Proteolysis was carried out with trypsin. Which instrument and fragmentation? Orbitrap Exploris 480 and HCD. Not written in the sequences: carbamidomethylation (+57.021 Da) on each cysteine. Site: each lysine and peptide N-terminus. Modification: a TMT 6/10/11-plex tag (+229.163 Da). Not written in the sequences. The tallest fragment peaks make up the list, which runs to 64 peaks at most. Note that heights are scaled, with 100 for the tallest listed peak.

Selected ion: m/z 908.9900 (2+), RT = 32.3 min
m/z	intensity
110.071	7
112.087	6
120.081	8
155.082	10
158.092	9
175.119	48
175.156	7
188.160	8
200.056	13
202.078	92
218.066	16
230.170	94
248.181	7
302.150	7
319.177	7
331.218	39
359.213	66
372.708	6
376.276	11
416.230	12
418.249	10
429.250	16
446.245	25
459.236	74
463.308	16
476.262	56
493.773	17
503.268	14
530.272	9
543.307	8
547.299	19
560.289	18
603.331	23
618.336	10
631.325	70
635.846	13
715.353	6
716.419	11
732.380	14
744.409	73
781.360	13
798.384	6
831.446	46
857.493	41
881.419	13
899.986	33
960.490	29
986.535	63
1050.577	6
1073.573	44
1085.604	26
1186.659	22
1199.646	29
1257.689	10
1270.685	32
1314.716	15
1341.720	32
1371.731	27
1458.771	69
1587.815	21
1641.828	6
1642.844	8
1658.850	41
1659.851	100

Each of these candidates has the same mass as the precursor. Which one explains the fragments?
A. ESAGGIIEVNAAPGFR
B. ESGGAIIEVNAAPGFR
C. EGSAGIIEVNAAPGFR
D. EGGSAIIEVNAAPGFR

Answer: B

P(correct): 99%
Identified fragments: 112.087 (immonium R-NH3), 120.081 (immonium F), 155.082 (internal-PG), 158.092 (y1-NH3), 175.119 (y1), 230.170 (cleaved tag), 302.150 (internal-PGF), 331.218 (a1), 359.213 (b1), 416.230 (y8++), 418.249 (a2), 446.245 (b2), 459.236 (y4-NH3), 476.262 (y4), 503.268 (b3), 530.272 (y5-NH3), 547.299 (y5), 560.289 (b4), 603.331 (a5), 618.336 (y6), 631.325 (b5), 715.353 (y7-NH3), 716.419 (a6), 732.380 (y7), 744.409 (b6), 831.446 (y8), 857.493 (b7), 899.986 (p-H2O++), 960.490 (y9), 986.535 (b8), 1073.573 (y10), 1085.604 (b9), 1186.659 (y11), 1199.646 (b10), 1257.689 (y12), 1270.685 (b11), 1314.716 (y13), 1341.720 (b12), 1371.731 (y14), 1458.771 (y15)